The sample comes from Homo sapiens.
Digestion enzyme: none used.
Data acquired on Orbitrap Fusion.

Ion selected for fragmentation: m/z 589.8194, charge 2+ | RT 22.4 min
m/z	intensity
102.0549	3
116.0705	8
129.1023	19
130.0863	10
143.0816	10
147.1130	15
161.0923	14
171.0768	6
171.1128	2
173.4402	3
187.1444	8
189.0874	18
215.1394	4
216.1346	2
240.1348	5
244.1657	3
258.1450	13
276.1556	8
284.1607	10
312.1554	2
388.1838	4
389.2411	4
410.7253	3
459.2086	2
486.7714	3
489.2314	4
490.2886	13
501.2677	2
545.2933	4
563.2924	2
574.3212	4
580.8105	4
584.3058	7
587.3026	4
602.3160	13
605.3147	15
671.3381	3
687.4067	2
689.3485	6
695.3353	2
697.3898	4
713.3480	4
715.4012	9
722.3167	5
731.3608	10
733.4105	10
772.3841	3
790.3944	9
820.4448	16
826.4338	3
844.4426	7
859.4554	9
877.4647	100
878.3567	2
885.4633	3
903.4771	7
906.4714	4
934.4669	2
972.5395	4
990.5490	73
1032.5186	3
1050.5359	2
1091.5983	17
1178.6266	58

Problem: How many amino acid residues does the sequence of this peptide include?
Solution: A total of 11 residues.

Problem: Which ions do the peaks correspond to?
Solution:
102.0549,imm E
129.1023,y1-H2O+
130.0863,y1-NH3+
147.1130,y1+
161.0923,a2+
171.0768,b2-H2O+
171.1128,internal-LG
187.1444,internal-TL-CO
189.0874,b2+
215.1394,internal-TL
216.1346,internal-SK
258.1450,y2-H2O+
276.1556,y2+
284.1607,b3-H2O+
388.1838,internal-GSKD
389.2411,y3+
410.7253,y7++
459.2086,internal-DTLE
486.7714,y9-H2O++
490.2886,y4+
574.3212,b6+
580.8105,prec-H2O++
587.3026,y5-H2O+
605.3147,y5+
671.3381,b7-H2O+
689.3485,b7+
715.4012,y6-H2O+
733.4105,y6+
772.3841,b8-H2O+
790.3944,b8+
820.4448,y7+
859.4554,y8-H2O+
877.4647,y8+
885.4633,b9-H2O+
903.4771,b9+
972.5395,y9-H2O+
990.5490,y9+
1032.5186,b10+
1091.5983,y10+
1178.6266,prec+

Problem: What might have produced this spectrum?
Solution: STLGSKDTLEK
Estimated confidence: 0.99

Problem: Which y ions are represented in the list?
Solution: y1, y2, y3, y4, y5, y6, y7, y8, y9 and y10.

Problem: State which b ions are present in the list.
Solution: b2, b6, b7, b8, b9 and b10.

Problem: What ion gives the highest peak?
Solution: Peak m/z 877.4647 -> y8+: the last 8 residues (GSKDTLEK), charge 1+.

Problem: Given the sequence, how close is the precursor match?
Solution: Computed m/z 589.8168, giving +4.4 ppm error.